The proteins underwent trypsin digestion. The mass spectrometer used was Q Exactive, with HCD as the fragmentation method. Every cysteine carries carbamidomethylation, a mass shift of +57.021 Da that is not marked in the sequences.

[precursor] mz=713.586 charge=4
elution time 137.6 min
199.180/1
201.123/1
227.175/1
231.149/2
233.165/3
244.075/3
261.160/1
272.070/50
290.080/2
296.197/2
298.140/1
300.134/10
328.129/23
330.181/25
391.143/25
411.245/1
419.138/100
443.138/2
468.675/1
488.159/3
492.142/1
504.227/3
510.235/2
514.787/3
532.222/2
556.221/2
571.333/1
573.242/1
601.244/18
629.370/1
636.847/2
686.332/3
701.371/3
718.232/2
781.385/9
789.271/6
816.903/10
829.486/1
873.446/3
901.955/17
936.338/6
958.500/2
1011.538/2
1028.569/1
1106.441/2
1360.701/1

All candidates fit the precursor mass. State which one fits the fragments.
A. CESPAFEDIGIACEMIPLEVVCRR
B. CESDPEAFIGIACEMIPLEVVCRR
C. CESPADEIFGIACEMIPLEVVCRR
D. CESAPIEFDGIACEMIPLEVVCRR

B - CESDPEAFIGIACEMIPLEVVCRR. Count of matched b and y ions: 13 for A, 16 for B, 12 for C and 11 for D.

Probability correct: 99%
Explained peaks:
- b(2)-18, 272.070
- b(2), 290.080
- int. PEA, 298.140
- b(4), 492.142
- y(8)^2, 514.787
- y(9)^2, 571.333
- y(10)^2, 636.847
- y(11)^2, 701.371
- b(6), 718.232
- y(12)^2, 781.385
- b(7), 789.271
- y(13)^2, 816.903
- y(14)^2, 873.446
- y(15)^2, 901.955
- b(8), 936.338
- y(16)^2, 958.500
- y(8)-17, 1011.538
- y(8), 1028.569
- b(10), 1106.441